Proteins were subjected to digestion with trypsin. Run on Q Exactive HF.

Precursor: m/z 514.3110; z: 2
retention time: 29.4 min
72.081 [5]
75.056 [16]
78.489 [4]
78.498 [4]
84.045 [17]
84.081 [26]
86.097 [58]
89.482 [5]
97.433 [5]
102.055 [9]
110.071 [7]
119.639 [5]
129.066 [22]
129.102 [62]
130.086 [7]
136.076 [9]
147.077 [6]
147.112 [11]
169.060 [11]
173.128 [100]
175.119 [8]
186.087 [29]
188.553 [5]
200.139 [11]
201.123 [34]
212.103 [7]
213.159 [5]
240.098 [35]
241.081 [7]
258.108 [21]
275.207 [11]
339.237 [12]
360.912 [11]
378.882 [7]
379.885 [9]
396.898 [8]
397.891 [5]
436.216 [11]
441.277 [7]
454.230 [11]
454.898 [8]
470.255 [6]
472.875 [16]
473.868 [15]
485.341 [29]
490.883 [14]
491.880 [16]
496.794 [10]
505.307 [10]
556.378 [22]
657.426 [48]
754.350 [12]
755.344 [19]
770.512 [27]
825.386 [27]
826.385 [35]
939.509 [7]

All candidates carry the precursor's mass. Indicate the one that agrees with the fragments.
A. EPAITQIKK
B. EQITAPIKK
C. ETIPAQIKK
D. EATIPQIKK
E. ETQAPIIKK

Option: B; peptide: EQITAPIKK.

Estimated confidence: 99%
Peak assignments: 129.102 (y1-H2O), 86.097 (immonium L/I), 657.426 (y6), 240.098 (b2-H2O), 485.341 (y4), 770.512 (y7), 84.081 (immonium K-NH3), 556.378 (y5), 258.108 (b2), 84.045 (immonium E-H2O), 339.237 (int. PIK), 454.230 (b4-H2O), 147.112 (y1), 275.207 (y2), 505.307 (precursor-H2O++), 102.055 (a1), 130.086 (y1-NH3), 241.081 (b2-NH3), 441.277 (y8-NH3++)